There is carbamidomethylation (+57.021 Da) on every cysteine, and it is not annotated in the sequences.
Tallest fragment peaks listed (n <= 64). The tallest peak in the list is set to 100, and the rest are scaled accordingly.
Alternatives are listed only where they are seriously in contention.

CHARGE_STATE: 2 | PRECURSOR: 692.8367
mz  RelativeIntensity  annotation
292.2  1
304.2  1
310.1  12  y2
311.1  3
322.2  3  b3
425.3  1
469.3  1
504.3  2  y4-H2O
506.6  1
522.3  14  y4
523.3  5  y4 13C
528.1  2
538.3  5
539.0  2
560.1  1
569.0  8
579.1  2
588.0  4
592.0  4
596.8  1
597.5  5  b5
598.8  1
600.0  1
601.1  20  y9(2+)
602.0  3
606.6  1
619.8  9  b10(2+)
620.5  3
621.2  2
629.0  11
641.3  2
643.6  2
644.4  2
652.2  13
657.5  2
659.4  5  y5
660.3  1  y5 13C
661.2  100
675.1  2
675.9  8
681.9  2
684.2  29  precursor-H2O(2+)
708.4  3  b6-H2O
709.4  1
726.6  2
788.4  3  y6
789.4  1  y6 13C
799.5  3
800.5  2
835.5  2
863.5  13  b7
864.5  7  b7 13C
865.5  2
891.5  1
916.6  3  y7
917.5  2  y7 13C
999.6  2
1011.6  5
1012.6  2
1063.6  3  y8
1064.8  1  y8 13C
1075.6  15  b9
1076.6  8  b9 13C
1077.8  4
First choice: ALHM(+15.99)KEHPDYK - 0.99
Calculated mass: 1383.6605 Da
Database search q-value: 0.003
Precursor neutral mass: 1383.659 Da

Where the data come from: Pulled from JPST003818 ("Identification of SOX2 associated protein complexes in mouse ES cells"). Source species: Mus musculus. Conditions of this sample: strain: E14 embryonic stem cells; material: whole-cell extract; genotype: stable expression of Flag-HA-tagged SOX2; treatment: pull-down bait: Flag-HA-SOX2; extract: tandem affinity purification (anti-Flag M2, anti-HA), SDS-PAGE gel band. Digestion of the proteins employed trypsin. The experiment used LTQ Orbitrap Velos Pro as its mass spectrometer. MS2 resolution: low (0.5 m/z tolerance).